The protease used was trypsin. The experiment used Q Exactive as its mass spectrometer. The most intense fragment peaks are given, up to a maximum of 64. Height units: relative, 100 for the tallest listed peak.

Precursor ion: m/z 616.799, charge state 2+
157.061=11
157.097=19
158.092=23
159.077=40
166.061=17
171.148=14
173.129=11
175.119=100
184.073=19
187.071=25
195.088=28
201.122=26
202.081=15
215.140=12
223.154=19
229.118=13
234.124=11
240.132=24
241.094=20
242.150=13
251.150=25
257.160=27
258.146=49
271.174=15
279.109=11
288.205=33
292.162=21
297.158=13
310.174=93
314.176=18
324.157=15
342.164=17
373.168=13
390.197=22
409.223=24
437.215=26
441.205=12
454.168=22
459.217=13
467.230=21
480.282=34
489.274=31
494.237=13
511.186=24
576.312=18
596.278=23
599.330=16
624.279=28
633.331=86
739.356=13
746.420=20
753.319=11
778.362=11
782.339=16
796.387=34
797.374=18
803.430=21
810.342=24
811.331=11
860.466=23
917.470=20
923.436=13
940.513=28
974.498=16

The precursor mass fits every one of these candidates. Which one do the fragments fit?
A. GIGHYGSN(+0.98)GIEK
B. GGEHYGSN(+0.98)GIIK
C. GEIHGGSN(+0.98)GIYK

The answer is C.

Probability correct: 90%
Matched peaks: y2 (310.17), a2 (159.08), y8 (796.39), y4 (480.28), b4 (437.22), b2 (187.07), a4 (409.22), b9 (810.34), y9^2 (467.23), internal GGS-H2O (184.07), a9 (782.34), internal GGS (202.08), b5 (494.24), b10 (923.44), y7 (739.36), y8-H2O (778.36), b8 (753.32)